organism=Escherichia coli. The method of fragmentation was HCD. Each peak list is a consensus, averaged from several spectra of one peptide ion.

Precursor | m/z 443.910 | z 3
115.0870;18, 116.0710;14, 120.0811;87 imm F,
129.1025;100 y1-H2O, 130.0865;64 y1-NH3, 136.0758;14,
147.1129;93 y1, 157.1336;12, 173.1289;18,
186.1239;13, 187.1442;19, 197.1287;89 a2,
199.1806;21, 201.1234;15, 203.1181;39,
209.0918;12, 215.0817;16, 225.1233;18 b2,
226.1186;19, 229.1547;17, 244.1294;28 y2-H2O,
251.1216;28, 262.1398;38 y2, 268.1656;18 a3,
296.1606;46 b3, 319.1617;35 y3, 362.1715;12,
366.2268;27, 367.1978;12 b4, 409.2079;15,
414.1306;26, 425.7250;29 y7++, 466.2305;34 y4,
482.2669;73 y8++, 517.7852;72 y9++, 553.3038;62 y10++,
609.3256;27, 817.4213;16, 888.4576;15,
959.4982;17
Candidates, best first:
1. E(-18.01)LAAIREVFGDK | 0.99
PTMs: cyclisation to pyroglutamate on E1 | Matched intensity: 68% | Bonds covered: 8 of 11 | Taxon: Escherichia coli